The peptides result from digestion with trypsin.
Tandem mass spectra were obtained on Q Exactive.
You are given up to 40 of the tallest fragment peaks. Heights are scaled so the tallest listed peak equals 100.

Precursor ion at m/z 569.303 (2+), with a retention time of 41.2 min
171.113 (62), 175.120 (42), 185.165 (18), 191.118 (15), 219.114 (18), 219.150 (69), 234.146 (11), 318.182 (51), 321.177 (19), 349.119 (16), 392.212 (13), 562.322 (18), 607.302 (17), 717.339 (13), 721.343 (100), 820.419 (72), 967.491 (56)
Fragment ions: b2 = 171.113, internal AF-CO = 191.118, internal AF = 219.114, y2 = 234.146, b3 = 318.182, y3 = 321.177, y4 = 392.212, y6 = 607.302, y7 = 721.343, y8 = 820.419, y9 = 967.491
Best match: VAFVNNTASSK
Match probability: 0.90
Molecular formula: C49H80N14O17; Theoretical neutral mass: 1136.5826 Da; Intensity explained: 71%; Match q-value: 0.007; Measured neutral mass: 1136.591 Da; Termini: one end was not made by the enzyme; Residues the ladder does not order: V1-A2, N6-T7, S10-K11